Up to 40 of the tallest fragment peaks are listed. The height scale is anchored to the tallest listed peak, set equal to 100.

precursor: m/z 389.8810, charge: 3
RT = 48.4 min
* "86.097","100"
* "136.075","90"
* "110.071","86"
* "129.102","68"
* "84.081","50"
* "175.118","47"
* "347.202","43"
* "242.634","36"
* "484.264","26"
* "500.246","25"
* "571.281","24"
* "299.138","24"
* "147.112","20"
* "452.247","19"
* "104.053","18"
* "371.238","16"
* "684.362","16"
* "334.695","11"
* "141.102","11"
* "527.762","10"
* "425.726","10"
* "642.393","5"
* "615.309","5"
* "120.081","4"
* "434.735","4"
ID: AKFHLSEHAK
Confidence: 90%
Alternatives: -
Calculated monoisotopic mass: 1166.6196 Da
Precursor mass error: +1.3 ppm
Intensity explained: 62%
Backbone bonds with an ion: 4 of 9
Protein match: Tetratricopeptide repeat protein (M8C81_01665, A0AAW5HAJ8)
Observed mass: 1166.621 Da
Order not shown by the fragments: A1-F3, S6-A9
Peak labels: 147.112 -> y1, 571.281 -> y5, 684.362 -> y6, 347.202 -> b3, 484.264 -> b4, 242.634 -> b4^2, 129.102 -> y1-H2O, 84.081 -> imm K-NH3, 86.097 -> imm L/I, 110.071 -> imm H, 120.081 -> imm F

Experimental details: Species sampled: Pseudomonas putida KT2440. Sample conditions: strain: PaW85 (KT2440 isogenic); material: whole cells; genotype: wild type; medium: M9 glucose + casamino acids; time: mid-log phase. Peptides were generated by digestion with trypsin. Instrument | LTQ Orbitrap XL.